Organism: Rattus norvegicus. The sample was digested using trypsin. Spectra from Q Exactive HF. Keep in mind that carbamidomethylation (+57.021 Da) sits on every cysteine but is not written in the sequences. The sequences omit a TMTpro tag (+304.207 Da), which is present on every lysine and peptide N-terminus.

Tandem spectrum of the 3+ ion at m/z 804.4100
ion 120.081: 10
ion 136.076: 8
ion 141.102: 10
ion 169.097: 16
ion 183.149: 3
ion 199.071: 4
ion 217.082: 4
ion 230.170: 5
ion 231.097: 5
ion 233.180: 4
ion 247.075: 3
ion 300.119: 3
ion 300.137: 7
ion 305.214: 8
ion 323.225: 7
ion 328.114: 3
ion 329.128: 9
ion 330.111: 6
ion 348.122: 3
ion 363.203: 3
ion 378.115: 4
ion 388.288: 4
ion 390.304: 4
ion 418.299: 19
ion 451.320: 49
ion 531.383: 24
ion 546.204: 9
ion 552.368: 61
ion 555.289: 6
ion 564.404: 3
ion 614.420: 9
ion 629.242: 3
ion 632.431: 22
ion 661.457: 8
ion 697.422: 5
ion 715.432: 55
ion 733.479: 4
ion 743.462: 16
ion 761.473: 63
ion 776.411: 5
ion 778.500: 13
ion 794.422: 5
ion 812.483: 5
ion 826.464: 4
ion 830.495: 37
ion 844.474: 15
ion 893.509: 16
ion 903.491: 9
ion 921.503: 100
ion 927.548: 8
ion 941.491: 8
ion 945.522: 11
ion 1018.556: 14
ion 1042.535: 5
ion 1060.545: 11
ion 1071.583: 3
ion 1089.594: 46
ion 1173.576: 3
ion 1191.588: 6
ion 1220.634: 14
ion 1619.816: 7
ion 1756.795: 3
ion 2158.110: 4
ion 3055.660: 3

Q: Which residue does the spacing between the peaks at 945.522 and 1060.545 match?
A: gap=115.023; residue=aspartate (D); residue mass=115.027

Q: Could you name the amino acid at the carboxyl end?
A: K = lysine.

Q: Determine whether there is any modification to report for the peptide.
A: No modifications to list.

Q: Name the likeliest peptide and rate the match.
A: LLTECPAMMDTEYTK
Match confidence: confident

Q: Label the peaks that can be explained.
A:
m/z 451.320: y1
m/z 552.368: y2
m/z 715.432: y3
m/z 844.474: y4
m/z 945.522: y5
m/z 1060.545: y6
m/z 1191.588: y7
m/z 418.299: b1
m/z 531.383: b2
m/z 632.431: b3
m/z 761.473: b4
m/z 921.503: b5
m/z 1018.556: b6
m/z 1089.594: b7
m/z 1220.634: b8
m/z 697.422: y3-H2O
m/z 826.464: y4-H2O
m/z 1042.535: y6-H2O
m/z 1173.576: y7-H2O
m/z 614.420: b3-H2O
m/z 743.462: b4-H2O
m/z 903.491: b5-H2O
m/z 1071.583: b7-H2O
m/z 390.304: a1
m/z 733.479: a4
m/z 893.509: a5
m/z 141.102: internal PA-CO
m/z 169.097: internal PA
m/z 199.071: internal DT-H2O
m/z 217.082: internal DT
m/z 231.097: internal TE
m/z 247.075: internal MD
m/z 300.137: internal PAM
m/z 329.128: internal CPA
m/z 330.111: internal MDT-H2O
m/z 348.122: internal MDT
m/z 378.115: internal MMD
m/z 546.204: internal PAMMD
m/z 136.076: imm(Y)
m/z 305.214: cleaved tag

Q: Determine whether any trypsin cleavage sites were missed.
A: No missed cleavages.

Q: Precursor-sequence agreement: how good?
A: Expected m/z 804.4099; deviation +0.1 ppm.

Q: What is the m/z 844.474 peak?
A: Identity of m/z 844.474: y4 - the last 4 residues (EYTK), charge 1+.

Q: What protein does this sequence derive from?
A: Exportin-2 (Cse1l, A0ABK0L107), residues 849 to 863.